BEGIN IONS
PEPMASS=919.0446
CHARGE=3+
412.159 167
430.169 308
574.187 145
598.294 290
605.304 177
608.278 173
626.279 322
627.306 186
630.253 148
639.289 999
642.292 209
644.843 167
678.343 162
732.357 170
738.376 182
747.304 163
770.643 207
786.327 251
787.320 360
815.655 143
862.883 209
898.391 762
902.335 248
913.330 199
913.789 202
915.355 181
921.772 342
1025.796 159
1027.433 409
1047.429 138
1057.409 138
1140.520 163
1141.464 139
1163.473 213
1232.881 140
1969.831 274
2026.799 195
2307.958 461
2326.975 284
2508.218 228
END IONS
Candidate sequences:
1. EWNPVC[Carbamidomethyl]GTN[Deamidated]GFTYSNEC[Carbamidomethyl]VFC[Carbamidomethyl]NAK | moderate
Measured neutral mass: 2754.112 Da
Ion assignments:
412.159: b3-H2O
430.169: b3
608.278: b5-H2O
630.253: int(PVC[Carbamidomethyl]GTN[Deamidated])
639.289: y5
786.327: b6
898.391: y7
1027.433: y8
1141.464: y9
1163.473: y20++
1969.831: y17
2307.958: y20-H2O

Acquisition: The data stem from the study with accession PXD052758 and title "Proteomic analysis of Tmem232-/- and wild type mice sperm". Species sampled: Mus musculus. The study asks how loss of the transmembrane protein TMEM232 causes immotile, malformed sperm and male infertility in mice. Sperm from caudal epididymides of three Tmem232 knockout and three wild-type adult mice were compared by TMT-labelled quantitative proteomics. The sample: material: sperm from caudal epididymis; time: 8 weeks old; multiplexed genotypes: Tmem232 knockout and wild type. Enzyme used for proteolysis: trypsin. The mass spectrometer used for acquisition was timsTOF Pro. Fragment m/z values are singly charged equivalents where a charge could be assigned, and as recorded otherwise.